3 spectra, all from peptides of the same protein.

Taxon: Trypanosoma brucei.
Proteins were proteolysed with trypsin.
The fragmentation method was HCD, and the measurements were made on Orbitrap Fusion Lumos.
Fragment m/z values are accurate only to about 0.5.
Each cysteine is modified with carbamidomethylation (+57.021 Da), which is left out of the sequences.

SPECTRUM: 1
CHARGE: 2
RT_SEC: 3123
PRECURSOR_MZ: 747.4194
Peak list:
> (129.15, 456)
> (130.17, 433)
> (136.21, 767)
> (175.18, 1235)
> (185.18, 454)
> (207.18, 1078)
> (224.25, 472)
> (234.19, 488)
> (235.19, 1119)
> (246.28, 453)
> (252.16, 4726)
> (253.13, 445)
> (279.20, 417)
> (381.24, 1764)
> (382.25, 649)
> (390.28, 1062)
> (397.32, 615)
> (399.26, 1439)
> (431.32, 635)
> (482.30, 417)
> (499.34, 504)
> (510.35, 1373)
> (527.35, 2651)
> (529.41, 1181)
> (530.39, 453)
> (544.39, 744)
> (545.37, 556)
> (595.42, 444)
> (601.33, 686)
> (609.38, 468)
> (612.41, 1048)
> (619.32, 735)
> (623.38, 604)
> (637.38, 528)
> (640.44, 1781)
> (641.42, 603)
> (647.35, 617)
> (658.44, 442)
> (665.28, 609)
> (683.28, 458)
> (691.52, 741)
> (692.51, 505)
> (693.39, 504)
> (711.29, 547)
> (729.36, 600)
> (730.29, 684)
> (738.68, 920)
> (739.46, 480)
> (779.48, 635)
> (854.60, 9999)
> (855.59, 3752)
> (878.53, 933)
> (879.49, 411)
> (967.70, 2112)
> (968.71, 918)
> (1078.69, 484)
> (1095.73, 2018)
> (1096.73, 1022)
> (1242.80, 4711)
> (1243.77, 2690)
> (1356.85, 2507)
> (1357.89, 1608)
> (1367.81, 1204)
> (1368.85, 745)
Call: HNFQIPVEAIVAR
ID confidence: high
Explained peaks:
854.60  y8
252.16  b2
1242.80  y11
855.59  y8 isotope
1243.77  y11 isotope
527.35  b4
1356.85  y12
967.70  y9
1095.73  y10
640.44  b5
381.24  b3-H2O
1357.89  y12 isotope
399.26  b3
510.35  b4-NH3
175.18  y1
529.41  y5
235.19  b2-NH3
612.41  a5
1096.73  y10 isotope
738.68  p-H2O 2+
968.71  y9 isotope
623.38  b5-NH3
499.34  a4
234.19  b2-H2O
1078.69  y10-NH3
224.25  a2
246.28  y2
530.39  y5 isotope
658.44  y6

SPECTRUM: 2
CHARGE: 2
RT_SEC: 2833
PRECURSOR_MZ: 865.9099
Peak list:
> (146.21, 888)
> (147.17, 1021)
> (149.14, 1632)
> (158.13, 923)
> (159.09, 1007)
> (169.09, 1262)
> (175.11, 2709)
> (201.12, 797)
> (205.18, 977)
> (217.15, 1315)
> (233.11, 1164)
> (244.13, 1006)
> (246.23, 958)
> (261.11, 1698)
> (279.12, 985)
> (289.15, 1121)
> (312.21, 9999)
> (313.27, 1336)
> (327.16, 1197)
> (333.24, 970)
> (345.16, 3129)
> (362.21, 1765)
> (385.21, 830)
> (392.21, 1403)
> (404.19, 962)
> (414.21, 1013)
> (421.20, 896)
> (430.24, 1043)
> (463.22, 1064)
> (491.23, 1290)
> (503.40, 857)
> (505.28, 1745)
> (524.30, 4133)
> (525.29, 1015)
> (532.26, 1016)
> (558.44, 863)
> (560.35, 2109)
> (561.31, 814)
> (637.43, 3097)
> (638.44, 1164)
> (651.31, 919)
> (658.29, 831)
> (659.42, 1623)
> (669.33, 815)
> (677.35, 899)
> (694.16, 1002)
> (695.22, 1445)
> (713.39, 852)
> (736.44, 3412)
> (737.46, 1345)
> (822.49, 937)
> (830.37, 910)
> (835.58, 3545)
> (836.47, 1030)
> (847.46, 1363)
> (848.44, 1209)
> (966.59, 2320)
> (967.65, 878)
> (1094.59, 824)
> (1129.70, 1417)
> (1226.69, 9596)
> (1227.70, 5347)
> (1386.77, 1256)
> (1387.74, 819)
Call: TDQCPYMVVLPDHR
ID confidence: high
Explained peaks:
312.21  y2
1226.69  y10
1227.70  y10 isotope
524.30  y4
835.58  y7
736.44  y6
345.16  b3
637.43  y5
175.11  y1
966.59  y8
505.28  b4
1129.70  y9
737.46  y6 isotope
217.15  b2
1386.77  y11
327.16  b3-H2O
638.44  y5 isotope
836.47  y7 isotope
525.29  y4 isotope
694.16  y11 2+
158.13  y1-NH3
967.65  y8 isotope
1094.59  b9
1387.74  y11 isotope

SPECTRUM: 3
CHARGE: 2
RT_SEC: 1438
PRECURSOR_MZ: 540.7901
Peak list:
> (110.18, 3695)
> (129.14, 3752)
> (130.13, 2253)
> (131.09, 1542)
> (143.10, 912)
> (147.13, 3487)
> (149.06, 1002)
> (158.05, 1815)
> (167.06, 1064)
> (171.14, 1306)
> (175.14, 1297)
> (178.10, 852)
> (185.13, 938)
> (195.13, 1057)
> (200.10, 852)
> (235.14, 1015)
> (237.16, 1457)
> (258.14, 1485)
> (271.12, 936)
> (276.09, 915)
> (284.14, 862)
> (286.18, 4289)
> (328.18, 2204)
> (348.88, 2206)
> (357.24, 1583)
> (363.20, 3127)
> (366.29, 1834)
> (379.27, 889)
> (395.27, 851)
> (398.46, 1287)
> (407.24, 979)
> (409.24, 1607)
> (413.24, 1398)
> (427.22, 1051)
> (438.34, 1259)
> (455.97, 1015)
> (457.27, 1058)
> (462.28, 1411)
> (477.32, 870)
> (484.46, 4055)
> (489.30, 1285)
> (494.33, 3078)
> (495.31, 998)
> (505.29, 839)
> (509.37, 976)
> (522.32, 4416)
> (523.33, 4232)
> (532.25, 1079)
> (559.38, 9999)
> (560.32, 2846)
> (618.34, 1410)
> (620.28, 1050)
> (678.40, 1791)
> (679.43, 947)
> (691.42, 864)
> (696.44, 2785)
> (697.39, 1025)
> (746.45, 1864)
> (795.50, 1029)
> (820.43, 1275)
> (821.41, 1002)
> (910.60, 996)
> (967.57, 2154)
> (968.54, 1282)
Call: LGDVHPVSEK
ID confidence: high
Explained peaks:
559.38  y5
522.32  b5
286.18  b3
484.46  y9 2+
129.14  y1-H2O
110.18  imm. H
147.13  y1
363.20  y3
560.32  y5 isotope
696.44  y6
348.88  y6 2+
967.57  y9
678.40  y6-H2O
357.24  a4
258.14  a3 or y2-H2O
462.28  y4
171.14  b2
398.46  y7 2+
968.54  y9 isotope
795.50  y7
697.39  y6 isotope
455.97  y8 2+
910.60  y8
276.09  y2
143.10  a2

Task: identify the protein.
Uncharacterized protein (Tb09.160.0760, Q38FW3).

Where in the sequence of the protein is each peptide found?
LGDVHPVSEK (68-77), TDQCPYMVVLPDHR (197-210), HNFQIPVEAIVAR (249-261).

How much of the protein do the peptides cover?
They cover 37 of 407 residues (9%).